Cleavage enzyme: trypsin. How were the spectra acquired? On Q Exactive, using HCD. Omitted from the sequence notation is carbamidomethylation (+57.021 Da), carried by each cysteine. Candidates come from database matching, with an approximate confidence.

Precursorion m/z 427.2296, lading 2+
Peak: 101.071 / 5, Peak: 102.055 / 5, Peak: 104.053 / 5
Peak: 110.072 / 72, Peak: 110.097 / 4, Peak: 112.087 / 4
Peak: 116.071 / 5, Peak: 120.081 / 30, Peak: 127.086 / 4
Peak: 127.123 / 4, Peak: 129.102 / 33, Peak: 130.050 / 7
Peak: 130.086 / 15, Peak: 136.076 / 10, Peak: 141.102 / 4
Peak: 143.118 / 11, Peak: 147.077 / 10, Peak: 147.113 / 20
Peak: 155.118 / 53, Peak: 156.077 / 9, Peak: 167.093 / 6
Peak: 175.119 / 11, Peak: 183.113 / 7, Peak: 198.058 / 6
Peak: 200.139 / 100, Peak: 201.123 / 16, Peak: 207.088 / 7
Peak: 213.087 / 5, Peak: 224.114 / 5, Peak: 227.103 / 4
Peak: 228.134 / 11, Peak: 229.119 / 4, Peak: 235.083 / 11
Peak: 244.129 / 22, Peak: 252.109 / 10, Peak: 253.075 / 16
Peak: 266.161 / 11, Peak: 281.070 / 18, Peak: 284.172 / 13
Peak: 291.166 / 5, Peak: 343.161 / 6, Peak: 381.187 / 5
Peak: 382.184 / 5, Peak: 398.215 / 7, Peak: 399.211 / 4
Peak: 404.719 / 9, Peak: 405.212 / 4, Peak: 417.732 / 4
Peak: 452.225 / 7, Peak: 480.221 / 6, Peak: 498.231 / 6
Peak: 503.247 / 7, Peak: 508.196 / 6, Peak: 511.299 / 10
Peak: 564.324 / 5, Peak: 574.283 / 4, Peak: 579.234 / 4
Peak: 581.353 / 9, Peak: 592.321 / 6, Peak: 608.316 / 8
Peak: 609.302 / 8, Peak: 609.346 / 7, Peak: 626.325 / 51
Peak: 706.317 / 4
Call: GLGDHNLK, probability 45%; else GGLDHNLK, probability 5%
The peaks leave doubt about the order of one residue pair.
Interpreted peaks (first sequence):
  110.072 imm. H
  129.102 y1-H2O
  130.086 y1-NH3
  143.118 a2
  147.113 y1
  200.139 a3
  224.114 HN-CO internal
  228.134 b3
  252.109 HN internal
  343.161 b4
  452.225 a5
  480.221 b5
  511.299 y4
  608.316 y5-H2O
  609.302 y5-NH3
  626.325 y5